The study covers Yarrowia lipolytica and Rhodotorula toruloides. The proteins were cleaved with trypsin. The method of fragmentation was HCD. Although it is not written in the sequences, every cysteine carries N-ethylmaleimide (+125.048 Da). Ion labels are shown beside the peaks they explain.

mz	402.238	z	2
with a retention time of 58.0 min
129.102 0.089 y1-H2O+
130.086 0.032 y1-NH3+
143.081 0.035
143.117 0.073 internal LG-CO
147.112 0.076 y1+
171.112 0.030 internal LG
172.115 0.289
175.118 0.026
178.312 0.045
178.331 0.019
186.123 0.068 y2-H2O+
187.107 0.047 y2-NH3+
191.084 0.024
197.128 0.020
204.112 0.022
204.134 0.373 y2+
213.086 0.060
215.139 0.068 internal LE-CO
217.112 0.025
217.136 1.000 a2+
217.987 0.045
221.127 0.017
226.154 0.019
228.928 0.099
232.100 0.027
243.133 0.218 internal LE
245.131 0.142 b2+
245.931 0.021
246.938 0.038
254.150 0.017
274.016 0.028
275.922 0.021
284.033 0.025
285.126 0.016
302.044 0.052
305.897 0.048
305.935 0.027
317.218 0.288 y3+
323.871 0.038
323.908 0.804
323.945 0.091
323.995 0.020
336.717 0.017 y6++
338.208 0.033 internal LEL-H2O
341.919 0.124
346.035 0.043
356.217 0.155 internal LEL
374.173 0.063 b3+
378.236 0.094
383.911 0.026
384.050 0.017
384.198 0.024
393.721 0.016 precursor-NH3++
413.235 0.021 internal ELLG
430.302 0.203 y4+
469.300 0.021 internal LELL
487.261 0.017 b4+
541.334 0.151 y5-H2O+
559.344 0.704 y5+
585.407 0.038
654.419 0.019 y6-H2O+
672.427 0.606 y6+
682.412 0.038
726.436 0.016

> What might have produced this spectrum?
MLELLGK
Estimated confidence: firm, 99%
Next best: none close

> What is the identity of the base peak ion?
Peak m/z 217.136 -> a2+: the first 2 residues (ML), charge 1+, minus CO.

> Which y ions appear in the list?
y1, y2, y3, y4, y5 and y6.

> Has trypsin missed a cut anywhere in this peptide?
None were missed.

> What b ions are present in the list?
b2, b3 and b4.